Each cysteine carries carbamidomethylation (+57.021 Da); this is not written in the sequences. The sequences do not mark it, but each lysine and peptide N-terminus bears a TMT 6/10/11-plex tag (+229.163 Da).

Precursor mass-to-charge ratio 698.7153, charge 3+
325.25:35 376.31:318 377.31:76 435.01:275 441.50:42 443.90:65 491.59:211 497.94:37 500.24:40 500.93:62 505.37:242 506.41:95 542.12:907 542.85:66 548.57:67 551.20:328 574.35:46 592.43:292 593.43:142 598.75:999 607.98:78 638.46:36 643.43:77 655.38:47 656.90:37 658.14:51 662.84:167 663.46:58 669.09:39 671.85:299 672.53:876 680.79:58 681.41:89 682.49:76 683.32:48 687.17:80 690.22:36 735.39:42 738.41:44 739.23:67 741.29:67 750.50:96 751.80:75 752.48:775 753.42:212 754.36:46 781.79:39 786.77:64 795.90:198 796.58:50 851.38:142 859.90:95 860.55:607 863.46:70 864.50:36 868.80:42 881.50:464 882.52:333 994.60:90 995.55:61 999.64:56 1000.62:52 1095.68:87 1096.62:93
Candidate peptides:
1. SHAIFTITIECSEK, probability 99%
Mods: only the fixed ones | Calculated monoisotopic mass: 2093.1233 Da | Precursor error: +0.4 ppm | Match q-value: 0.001 | Protein match: Kinesin-like protein KIF3A (KIF3A, Q9Y496) | Position in protein: 220-233 | Stretches of unproven order: S1-I4
Fragment annotation: 376.31 -> y1 | 377.31 -> y1 isotope | 435.01 -> b6-H2O²⁺ | 443.90 -> b6²⁺ | 491.59 -> b7-H2O²⁺ | 505.37 -> y2 | 506.41 -> y2 isotope | 542.12 -> b8-H2O²⁺ | 548.57 -> y7²⁺ | 551.20 -> b8²⁺ | 592.43 -> y3 | 593.43 -> y3 isotope | 638.46 -> b4 | 655.38 -> y9²⁺ | 671.85 -> b10²⁺ | 735.39 -> y4-NH3 | 752.48 -> y4 | 753.42 -> y4 isotope | 795.90 -> b12²⁺ | 859.90 -> b13²⁺ | 863.46 -> y5-H2O | 881.50 -> y5 | 882.52 -> y5 isotope | 994.60 -> y6 | 995.55 -> y6 isotope | 999.64 -> b7 | 1095.68 -> y7

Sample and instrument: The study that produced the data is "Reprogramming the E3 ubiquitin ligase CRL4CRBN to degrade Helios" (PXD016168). The sample was prepared from Homo sapiens. Sample details: run type: fraction series; strain: Jurkat; material: cells; health: T-cell acute lymphoblastic leukemia cell line; time: 4 hours; tmt channels: vehicle (DMSO) x3, ALV1 1 µM, ALV2 1 µM; fraction: 21. The peptides result from digestion with trypsin. Measured on Orbitrap Fusion Lumos (CID). The fragment scans are low resolution (about ±0.5 m/z).